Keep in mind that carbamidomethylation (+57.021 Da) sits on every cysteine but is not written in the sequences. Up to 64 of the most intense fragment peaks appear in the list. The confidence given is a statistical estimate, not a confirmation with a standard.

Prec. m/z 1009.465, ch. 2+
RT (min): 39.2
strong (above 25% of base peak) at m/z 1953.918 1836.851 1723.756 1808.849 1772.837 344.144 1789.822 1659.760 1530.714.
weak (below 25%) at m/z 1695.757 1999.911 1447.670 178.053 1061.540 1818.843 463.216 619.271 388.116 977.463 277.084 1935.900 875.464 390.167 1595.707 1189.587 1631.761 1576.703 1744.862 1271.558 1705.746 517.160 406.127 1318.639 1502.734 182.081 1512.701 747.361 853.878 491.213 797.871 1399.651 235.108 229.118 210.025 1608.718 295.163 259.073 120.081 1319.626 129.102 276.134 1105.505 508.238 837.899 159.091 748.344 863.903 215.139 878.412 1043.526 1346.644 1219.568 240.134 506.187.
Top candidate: LDDFQKKWQEEM[+15.9949]ELY, confident, 99%
Modifications: oxidation on M12
Chemical formula: C91H132N20O30S
Cleavages seen: 13 of 14
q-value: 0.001
Protein match: Apolipoprotein A-I (APOA1, P02647)
Position in protein: 125-139
Peak identities: immonium F at 120.081, immonium W at 159.091, y1 at 182.081, b2 at 229.118, internal-EM[+15.9949]-H2O at 259.073, internal-FQ at 276.134, internal-EM[+15.9949] at 277.084, y2 at 295.163, b3 at 344.144, internal-EEM[+15.9949]-H2O at 388.116, internal-M[+15.9949]EL at 390.167, internal-EEM[+15.9949] at 406.127, a4 at 463.216, b4 at 491.213, internal-DDFQ at 506.187, b5 at 619.271, b6 at 747.361, b12^2 at 797.871, y12^2 at 837.899, b13-NH3^2 at 853.878, b7 at 875.464, precursor-CH4SO^2 at 977.463, b8-H2O at 1043.526, b8 at 1061.540, b9 at 1189.587, y9 at 1271.558, b10 at 1318.639, y10 at 1399.651, b11 at 1447.670, b12-CH4SO at 1530.714, b12-H2O at 1576.703, b13-CH4SO at 1659.760, a13 at 1695.757, b13-H2O at 1705.746, b13 at 1723.756, b14-CH4SO at 1772.837, y13 at 1789.822, a14 at 1808.849, b14-H2O at 1818.843, b14 at 1836.851

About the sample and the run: Taxon: Homo sapiens. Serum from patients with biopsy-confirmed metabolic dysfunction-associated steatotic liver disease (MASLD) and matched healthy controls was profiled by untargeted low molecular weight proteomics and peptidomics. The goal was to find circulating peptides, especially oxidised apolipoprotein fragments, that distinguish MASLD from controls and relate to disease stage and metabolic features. Experimental condition: material: serum. Note that the peptides were measured with no protease digestion. The peptides were measured on Q Exactive.